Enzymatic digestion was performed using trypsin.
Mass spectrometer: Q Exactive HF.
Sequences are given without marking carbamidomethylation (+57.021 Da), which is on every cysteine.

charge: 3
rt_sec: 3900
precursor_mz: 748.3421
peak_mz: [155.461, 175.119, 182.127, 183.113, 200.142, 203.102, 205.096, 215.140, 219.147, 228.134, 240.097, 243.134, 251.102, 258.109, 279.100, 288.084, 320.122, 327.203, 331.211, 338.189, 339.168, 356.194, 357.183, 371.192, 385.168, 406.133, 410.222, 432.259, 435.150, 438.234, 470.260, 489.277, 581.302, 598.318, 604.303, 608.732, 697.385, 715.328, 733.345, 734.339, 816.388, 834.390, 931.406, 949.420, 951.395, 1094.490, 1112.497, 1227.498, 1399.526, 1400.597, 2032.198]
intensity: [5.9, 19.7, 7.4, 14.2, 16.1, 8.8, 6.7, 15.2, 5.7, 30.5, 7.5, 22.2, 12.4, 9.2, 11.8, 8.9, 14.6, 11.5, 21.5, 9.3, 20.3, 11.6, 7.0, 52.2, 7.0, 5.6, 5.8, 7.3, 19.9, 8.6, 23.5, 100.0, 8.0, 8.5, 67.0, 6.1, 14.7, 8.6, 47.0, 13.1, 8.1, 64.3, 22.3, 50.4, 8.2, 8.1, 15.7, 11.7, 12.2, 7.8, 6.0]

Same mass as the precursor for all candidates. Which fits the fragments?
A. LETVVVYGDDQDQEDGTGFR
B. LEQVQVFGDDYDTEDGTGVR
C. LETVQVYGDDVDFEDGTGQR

Choice B, LEQVQVFGDDYDTEDGTGVR.

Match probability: 99%
Fragment ions: 175.119 (y1) | 205.096 (internal FG) | 215.140 (a2) | 228.134 (internal QV) | 240.097 (internal EQ-H2O) | 243.134 (b2) | 258.109 (internal EQ) | 288.084 (internal GDD) | 320.122 (internal FGD) | 327.203 (internal VQV) | 331.211 (y3) | 356.194 (internal QVQ) | 371.192 (b3) | 432.259 (y4) | 435.150 (internal FGDD) | 470.260 (b4) | 489.277 (y5) | 598.318 (b5) | 604.303 (y6) | 697.385 (b6) | 715.328 (y7-H2O) | 733.345 (y7) | 816.388 (y8-H2O) | 834.390 (y8) | 931.406 (y9-H2O) | 949.420 (y9) | 1112.497 (y10) | 1227.498 (y11)